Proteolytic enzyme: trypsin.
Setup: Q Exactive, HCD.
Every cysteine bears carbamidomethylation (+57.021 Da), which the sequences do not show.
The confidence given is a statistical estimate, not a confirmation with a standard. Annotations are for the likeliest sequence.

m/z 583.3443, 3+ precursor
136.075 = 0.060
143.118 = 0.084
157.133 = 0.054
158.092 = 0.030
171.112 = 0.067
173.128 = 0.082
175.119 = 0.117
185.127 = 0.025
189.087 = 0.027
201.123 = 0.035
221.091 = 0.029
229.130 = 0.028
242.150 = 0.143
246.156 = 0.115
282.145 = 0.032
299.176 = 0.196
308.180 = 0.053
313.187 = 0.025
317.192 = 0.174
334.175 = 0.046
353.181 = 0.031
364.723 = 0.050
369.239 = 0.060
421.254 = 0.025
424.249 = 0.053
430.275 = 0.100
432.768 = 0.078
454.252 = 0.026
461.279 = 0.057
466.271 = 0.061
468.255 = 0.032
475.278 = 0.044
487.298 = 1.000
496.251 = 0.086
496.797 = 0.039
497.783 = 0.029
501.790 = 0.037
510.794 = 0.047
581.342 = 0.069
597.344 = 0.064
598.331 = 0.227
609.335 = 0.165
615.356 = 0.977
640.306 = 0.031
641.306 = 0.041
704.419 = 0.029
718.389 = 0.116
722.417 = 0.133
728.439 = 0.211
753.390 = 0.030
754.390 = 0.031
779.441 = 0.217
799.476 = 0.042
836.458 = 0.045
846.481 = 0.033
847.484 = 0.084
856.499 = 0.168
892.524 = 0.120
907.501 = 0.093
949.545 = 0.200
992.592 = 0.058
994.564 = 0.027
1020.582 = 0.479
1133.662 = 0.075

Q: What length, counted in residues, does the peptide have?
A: The peptide has 18 residues.

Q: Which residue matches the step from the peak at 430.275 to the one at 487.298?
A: The gap comes to 57.023. The residue that fits is glycine (G), residue mass 57.021.

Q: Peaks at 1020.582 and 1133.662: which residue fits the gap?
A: They sit 113.080 apart, and that matches leucine or isoleucine (L/I) (residue mass 113.084).

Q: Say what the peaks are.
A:
* 487.298 = y5
* 615.356 = y6
* 1020.582 = b11
* 598.331 = y6-NH3
* 779.441 = b8
* 728.439 = y7
* 949.545 = b10
* 317.192 = y3
* 856.499 = y9
* 609.335 = b6
* 242.150 = internal-IQ
* 722.417 = b7
* 892.524 = b9
* 175.119 = y1
* 246.156 = y2
* 430.275 = y4
* 496.251 = b5
* 143.118 = internal-LG-CO
* 173.128 = internal-SL-CO
* 1133.662 = b12
* 581.342 = a6
* 171.112 = internal-LG
* 466.271 = b10-H2O++
* 992.592 = a11
* 157.133 = internal-AI-CO
* 308.180 = y6++
* 364.723 = y7++
* 510.794 = b11++
* 475.278 = b10++
* 799.476 = y8
* 501.790 = b11-H2O++
* 201.123 = internal-SL
* 468.255 = a5
* 158.092 = y1-NH3
* 229.130 = y2-NH3
* 189.087 = b2
* 313.187 = internal-AIQ
* 421.254 = internal-LGHI
* 185.127 = internal-AI

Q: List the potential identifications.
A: TSLGHIIGIGAIQGLAAR
How sure: very strong, 99%

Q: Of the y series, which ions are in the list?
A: y1, y2, y3, y4, y5, y6, y7, y8 and y9.